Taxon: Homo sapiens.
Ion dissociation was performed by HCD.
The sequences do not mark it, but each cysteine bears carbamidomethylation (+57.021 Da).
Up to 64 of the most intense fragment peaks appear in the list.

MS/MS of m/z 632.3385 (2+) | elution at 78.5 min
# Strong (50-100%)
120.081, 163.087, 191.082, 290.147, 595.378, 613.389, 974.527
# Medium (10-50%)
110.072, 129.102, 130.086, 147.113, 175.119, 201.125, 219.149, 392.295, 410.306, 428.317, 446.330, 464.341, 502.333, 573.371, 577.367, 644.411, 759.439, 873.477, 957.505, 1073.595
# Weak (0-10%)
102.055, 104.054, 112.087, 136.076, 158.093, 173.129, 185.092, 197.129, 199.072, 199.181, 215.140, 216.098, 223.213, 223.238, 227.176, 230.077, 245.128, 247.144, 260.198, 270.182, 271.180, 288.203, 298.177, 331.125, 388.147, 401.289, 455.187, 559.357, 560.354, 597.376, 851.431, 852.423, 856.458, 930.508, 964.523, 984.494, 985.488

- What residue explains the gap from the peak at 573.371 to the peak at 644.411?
  The difference is 71.040, which corresponds to alanine (A), residue mass 71.037.

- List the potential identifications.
  [Carbamyl]-FVTNDAATILR
How sure: almost certain

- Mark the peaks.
  191.082 = b1, 974.527 = y9, 163.087 = a1, 290.147 = b2, 120.081 = immonium F, 175.119 = y1, 873.477 = y8, 644.411 = y6, 759.439 = y7, 573.371 = y5, 1073.595 = y10, 502.333 = y4, 201.125 = internal-VT, 957.505 = y9-NH3, 288.203 = y2, 216.098 = internal-TN, 158.093 = y1-NH3, 401.289 = y3, 331.125 = internal-TND, 227.176 = internal-IL, 215.140 = internal-TI, 173.129 = internal-VT-CO, 199.181 = internal-IL-CO, 197.129 = internal-TI-H2O, 271.180 = y2-NH3, 856.458 = y8-NH3, 112.087 = immonium R-NH3, 230.077 = internal-ND

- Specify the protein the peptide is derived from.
  T-complex protein 1 subunit theta (CCT8, P50990), residues 64 to 74.

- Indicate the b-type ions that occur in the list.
  b1 and b2.

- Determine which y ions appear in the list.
  y1, y2, y3, y4, y5, y6, y7, y8, y9 and y10.

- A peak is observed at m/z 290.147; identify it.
  The m/z 290.147 peak is b2, meaning the first 2 residues (FV), charge 1+.